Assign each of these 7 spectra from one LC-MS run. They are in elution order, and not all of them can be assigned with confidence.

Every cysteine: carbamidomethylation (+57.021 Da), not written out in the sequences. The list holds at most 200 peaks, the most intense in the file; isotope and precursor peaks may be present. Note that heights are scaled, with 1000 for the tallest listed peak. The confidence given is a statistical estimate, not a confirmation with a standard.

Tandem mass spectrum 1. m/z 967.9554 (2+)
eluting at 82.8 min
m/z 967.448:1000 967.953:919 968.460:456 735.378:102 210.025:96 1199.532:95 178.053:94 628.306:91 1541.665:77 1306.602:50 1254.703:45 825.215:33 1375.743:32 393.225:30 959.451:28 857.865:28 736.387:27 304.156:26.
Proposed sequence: VRGEADAANAEDGVADFAR at M+1 (60%)
Ions assigned:
393.225,y3+
628.306,b6+
735.378,y7+
736.387,y7+ isotope
967.448,parent++
967.953,parent++ isotope
968.460,parent++ 2nd isotope
1199.532,b12+
1306.602,y13+

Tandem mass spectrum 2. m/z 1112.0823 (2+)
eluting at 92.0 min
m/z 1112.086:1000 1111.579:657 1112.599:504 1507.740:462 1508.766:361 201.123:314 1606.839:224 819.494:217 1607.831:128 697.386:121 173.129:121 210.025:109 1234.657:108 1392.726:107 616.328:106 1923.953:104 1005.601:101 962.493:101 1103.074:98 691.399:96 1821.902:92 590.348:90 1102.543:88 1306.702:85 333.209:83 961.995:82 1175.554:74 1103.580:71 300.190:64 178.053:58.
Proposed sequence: SLVTSQVDSANDSVKTGLSSVK at M+1 (99%)
Modifications: none; Intensity explained: 78%; Bonds covered: 13 of 21
Ions assigned:
173.129,a2+
201.123,b2+
300.190,b3+
333.209,y3+
590.348,y6+
616.328,b6+
691.399,y7+
697.386,b7-H2O+
819.494,y8+
961.995,y19++
962.493,y19++ isotope
1005.601,y10+
1102.543,b11+
1103.074,parent-NH3++
1103.580,parent-NH3++ isotope
1111.579,parent++
1112.086,parent++ isotope
1234.657,y12+
1392.726,y14+
1507.740,y15+
1606.839,y16+
1607.831,y16+ isotope
1821.902,y18+

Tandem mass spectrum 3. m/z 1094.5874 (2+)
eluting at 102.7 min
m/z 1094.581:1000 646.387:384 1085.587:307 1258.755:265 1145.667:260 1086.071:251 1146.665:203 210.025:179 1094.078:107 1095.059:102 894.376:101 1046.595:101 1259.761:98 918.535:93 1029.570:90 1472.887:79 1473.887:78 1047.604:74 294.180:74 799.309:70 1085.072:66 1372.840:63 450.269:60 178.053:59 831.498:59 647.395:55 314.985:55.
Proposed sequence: QLNDDETLLVQSGKPVGVFK at M+1 (85%)
Modifications: none; Intensity explained: 81%; Bonds covered: 9 of 19
Ions assigned:
294.180,y2+
450.269,y4+
646.387,y6+
647.395,y6+ isotope
799.309,b7-NH3+
831.498,y8+
918.535,y9+
1029.570,y10-NH3+
1046.595,y10+
1047.604,y10+ isotope
1085.072,parent-H2O++
1085.587,parent-NH3++
1094.078,parent++
1094.581,parent++ isotope
1145.667,y11+
1146.665,y11+ isotope
1258.755,y12+
1259.761,y12+ isotope
1472.887,y14+
1473.887,y14+ isotope

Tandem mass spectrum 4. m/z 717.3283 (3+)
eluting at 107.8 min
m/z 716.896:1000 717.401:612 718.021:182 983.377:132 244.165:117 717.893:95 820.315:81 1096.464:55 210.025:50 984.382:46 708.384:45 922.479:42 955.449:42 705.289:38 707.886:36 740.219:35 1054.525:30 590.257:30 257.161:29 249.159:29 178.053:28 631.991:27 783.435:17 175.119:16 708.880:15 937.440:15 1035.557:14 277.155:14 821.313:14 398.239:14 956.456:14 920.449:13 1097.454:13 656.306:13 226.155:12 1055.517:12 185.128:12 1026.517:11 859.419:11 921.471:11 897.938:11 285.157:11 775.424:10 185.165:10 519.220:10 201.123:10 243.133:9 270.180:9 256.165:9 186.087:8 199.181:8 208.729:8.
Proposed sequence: AGGVN[Deamidated]GAQLEGVIYDDACDPK (90%)
Modifications: deamidation on N5; Intensity explained: 25%; Bonds covered: 11 of 20
Ions assigned:
186.087,b3+
226.155,y2-H2O+
243.133,internal-LE
244.165,y2+
249.159,internal-IY-CO
257.161,a4+
270.180,internal-GVI
277.155,internal-IY
285.157,b4+
519.220,y4+
590.257,y5+
656.306,b8+
705.289,y6+
820.315,y7+
821.313,y7+ isotope
937.440,b11-H2O+
955.449,b11+
956.456,b11+ isotope
983.377,y8+
984.382,y8+ isotope
1026.517,a12+
1054.525,b12+
1096.464,y9+

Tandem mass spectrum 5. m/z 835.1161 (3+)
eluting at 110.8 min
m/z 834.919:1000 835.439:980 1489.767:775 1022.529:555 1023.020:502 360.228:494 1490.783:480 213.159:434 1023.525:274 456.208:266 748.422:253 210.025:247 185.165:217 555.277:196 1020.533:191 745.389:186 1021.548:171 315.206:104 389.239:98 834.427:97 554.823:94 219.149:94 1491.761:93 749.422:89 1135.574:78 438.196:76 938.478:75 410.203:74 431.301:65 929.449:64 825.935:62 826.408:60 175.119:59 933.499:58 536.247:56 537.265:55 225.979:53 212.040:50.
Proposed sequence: VLFVPATADVPGSLACSAQTIKEK at M+1 (90%)
Modifications: only the fixed ones; Intensity explained: 37%; Bonds covered: 6 of 23
Ions assigned:
185.165,a2+
213.159,b2+
360.228,b3+
456.208,internal-PATAD
555.277,internal-PATADV
745.389,y14++
938.478,y18++
1022.529,y20++
1135.574,y10+
1489.767,y14+

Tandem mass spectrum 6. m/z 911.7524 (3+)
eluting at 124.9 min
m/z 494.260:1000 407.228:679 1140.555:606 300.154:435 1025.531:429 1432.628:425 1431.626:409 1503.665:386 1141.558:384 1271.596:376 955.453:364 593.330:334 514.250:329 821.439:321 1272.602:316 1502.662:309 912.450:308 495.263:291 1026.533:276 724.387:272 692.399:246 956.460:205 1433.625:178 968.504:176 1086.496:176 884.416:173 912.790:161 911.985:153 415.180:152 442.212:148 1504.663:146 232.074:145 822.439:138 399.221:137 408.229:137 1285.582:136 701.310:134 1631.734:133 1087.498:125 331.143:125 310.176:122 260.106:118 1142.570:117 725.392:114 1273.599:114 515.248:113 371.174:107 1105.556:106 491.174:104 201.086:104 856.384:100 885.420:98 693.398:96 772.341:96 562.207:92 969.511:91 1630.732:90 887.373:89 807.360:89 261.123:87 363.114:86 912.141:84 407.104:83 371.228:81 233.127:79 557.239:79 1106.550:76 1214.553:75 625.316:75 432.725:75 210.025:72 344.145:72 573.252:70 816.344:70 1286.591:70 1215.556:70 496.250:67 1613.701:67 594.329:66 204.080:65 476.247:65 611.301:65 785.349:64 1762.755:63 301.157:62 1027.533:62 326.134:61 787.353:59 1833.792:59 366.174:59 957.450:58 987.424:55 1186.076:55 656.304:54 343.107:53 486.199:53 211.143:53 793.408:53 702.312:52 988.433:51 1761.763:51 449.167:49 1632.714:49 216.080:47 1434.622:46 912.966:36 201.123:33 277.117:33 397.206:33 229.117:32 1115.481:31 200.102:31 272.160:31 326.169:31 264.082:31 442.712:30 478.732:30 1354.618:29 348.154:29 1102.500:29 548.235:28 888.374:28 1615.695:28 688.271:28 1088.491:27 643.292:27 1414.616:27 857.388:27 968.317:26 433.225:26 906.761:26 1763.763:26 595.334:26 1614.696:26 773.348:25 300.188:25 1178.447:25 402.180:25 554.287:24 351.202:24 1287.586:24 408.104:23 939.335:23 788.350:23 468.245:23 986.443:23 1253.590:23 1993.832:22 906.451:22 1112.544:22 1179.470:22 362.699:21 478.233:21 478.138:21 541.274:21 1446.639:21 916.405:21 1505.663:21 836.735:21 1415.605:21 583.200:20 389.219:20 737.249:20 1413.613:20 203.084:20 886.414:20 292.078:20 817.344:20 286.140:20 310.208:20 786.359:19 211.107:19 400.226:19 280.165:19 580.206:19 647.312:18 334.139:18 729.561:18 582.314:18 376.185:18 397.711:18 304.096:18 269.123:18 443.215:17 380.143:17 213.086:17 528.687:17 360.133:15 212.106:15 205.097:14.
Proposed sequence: VAEVDPICAM[Oxidation]QACMDGFEVVSPYK at M+1 (90%)
Modifications: oxidation on M10; Intensity explained: 72%; Bonds covered: 20 of 23
Ions assigned:
200.102,internal-QA
201.086,internal-AE
201.123,internal-EV-CO
204.080,internal-CA-CO
205.097,internal-GF
211.107,internal-EV-H2O
211.143,internal-PI
213.086,internal-DP
229.117,internal-EV
232.074,internal-CA
233.127,internal-PY-CO
261.123,internal-PY
264.082,internal-CM-CO
272.160,a3+
277.117,internal-FE
292.078,internal-CM
300.154,b3+
301.157,b3+ isotope
304.096,internal-MDG
310.176,y2+
326.134,internal-EVD-H2O
326.169,internal-DPI
334.139,internal-GFE
344.145,internal-EVD
348.154,internal-SPY
360.133,internal-QAC
363.114,internal-ACM
371.174,internal-PIC
371.228,a4+
376.185,internal-FEV
389.219,y3-H2O+
399.221,b4+
400.226,b4+ isotope
407.104,internal-CMD
407.228,y3+
408.104,internal-CMD isotope
408.229,y3+ isotope
415.180,internal-AEVD
442.212,internal-PICA
443.215,internal-PICA isotope
449.167,internal-DGFE
476.247,y4-H2O+
478.138,internal-ACMD
486.199,internal-DPIC
491.174,internal-QACM
494.260,y4+
495.263,y4+ isotope
514.250,b5+
515.248,b5+ isotope
593.330,y5+
594.329,y5+ isotope
595.334,y5+ 2nd isotope
611.301,b6+
692.399,y6+
693.398,y6+ isotope
724.387,b7+
725.392,b7+ isotope
821.439,y7+
822.439,y7+ isotope
884.416,b8+
885.420,b8+ isotope
955.453,b9+
956.460,b9+ isotope
968.504,y8+
969.511,y8+ isotope
1025.531,y9+
1026.533,y9+ isotope
1027.533,y9+ 2nd isotope
1140.555,y10+
1141.558,y10+ isotope
1142.570,y10+ 2nd isotope
1253.590,y11-H2O+
1271.596,y11+
1272.602,y11+ isotope
1273.599,y11+ 2nd isotope
1413.613,y12-H2O+
1414.616,y12-H2O+ isotope
1431.626,y12+
1432.628,y12+ isotope
1433.625,y12+ 2nd isotope
1434.622,y12+ 3rd isotope
1502.662,y13+
1503.665,y13+ isotope
1504.663,y13+ 2nd isotope
1505.663,y13+ 3rd isotope
1613.701,y14-NH3+
1614.696,y14-NH3+ isotope
1615.695,y14-NH3+ 2nd isotope
1630.732,y14+
1631.734,y14+ isotope

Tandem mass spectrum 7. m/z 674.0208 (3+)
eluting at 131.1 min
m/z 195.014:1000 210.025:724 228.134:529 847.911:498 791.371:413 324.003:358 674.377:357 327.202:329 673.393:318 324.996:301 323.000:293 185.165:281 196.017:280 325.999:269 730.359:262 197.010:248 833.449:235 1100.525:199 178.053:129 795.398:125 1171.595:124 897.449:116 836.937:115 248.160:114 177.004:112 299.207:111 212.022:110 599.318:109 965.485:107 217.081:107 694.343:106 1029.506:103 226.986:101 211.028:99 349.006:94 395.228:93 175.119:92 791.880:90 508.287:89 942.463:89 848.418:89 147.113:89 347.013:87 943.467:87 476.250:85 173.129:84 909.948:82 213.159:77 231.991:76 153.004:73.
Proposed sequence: IHSGLPVEMLFTAFNQSK at M+1 (90%)
Modifications: none; Intensity explained: 9%; Bonds covered: 7 of 17
Ions assigned:
147.113,y1+
476.250,y4+
508.287,b5+
694.343,y6+
795.398,y7+
833.449,b8+
942.463,y8+
943.467,y8+ isotope

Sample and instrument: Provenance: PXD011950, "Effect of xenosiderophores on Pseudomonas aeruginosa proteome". organism=Pseudomonas aeruginosa PAO1. Sample details: strain: PAO1; material: cell lysate; medium: iron-starvation medium. The peptides result from digestion with trypsin. The data come from Q Exactive.